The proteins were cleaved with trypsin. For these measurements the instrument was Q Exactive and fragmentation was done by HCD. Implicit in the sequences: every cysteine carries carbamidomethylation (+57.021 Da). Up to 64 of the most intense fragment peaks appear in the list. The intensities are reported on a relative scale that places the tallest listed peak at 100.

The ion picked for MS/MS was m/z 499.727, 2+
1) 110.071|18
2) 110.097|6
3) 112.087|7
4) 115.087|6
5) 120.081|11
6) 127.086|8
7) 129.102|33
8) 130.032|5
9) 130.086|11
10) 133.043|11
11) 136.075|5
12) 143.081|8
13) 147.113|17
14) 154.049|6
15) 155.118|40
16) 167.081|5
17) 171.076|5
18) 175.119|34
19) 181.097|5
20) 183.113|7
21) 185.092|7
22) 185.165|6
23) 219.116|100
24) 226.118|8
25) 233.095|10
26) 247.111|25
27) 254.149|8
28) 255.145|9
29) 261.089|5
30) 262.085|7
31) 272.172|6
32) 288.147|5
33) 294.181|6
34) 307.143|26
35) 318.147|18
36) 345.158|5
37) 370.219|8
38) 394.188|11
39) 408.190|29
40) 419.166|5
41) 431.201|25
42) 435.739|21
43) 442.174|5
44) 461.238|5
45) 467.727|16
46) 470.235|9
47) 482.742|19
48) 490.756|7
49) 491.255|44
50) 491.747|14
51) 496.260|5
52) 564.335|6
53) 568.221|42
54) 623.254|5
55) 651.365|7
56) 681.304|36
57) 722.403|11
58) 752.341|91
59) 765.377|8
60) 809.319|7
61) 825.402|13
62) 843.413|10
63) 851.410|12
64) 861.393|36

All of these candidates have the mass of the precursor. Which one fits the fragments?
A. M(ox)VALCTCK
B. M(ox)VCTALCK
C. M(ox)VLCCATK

Pick A, M(ox)VALCTCK.

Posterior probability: 0.99
Annotated peaks: 147.11 y1; 307.14 y2; 408.19 y3; 568.22 y4; 681.30 y5; 752.34 y6; 851.41 y7; 247.11 b2; 318.15 b3; 129.10 y1-H2O; 130.09 y1-NH3; 183.11 b2-CH4SO; 254.15 b3-CH4SO; 219.12 a2; 467.73 parent-CH4SO 2+; 262.09 int. CT; 345.16 int. ALC; 133.04 C(cam) immonium